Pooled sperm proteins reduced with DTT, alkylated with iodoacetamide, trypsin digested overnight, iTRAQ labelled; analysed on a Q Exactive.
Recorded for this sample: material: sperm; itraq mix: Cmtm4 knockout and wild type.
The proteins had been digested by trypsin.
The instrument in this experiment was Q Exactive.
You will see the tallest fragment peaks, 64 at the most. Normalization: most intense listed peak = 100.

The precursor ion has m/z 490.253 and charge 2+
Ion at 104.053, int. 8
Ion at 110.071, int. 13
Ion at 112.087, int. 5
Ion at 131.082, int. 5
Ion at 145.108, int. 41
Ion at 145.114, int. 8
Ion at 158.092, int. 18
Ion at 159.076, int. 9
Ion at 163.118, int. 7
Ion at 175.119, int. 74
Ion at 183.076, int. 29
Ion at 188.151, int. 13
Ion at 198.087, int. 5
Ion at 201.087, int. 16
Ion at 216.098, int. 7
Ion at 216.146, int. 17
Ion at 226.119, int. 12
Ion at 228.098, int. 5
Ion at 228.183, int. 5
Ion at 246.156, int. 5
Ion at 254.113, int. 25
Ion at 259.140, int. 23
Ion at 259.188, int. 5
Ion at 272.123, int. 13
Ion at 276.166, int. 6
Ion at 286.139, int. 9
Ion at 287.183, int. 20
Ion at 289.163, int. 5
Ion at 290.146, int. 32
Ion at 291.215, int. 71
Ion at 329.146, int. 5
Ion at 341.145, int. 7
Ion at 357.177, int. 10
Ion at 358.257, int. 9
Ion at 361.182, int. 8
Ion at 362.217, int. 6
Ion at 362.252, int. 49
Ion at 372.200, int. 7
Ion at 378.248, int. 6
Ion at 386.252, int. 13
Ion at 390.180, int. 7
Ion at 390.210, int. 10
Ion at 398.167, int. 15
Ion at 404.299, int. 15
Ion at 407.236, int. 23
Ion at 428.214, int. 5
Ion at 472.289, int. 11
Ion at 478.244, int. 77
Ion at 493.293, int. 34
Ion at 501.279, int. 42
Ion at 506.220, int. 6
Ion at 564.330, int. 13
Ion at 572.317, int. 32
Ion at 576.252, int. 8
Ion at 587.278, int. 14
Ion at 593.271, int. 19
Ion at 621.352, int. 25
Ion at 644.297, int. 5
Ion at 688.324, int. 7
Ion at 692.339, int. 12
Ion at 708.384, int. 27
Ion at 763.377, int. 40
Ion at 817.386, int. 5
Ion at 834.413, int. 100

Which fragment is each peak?
291.215 -> y1; 362.252 -> y2; 145.108 -> cleaved tag; 493.293 -> y3; 183.076 -> b2-H2O; 708.384 -> y6; 254.113 -> b3-H2O; 621.352 -> y5; 201.087 -> b2; 398.167 -> b5-H2O; 272.123 -> b3; 564.330 -> y4; 390.210 -> y7 2+; 104.053 -> imm. M; 216.098 -> internal ASG; 341.145 -> b4-H2O; 198.087 -> internal ASG-H2O

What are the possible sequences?
1. (ac)-ASASGAMAK(itraq4) (0.99)

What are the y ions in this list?
y1, y2, y3, y4, y5, y6 and y7.

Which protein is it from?
Vesicle-associated membrane protein-associated protein A (Vapa, Q9WV55), residues 2 to 10.

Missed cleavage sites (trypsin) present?
Missed cleavages: none.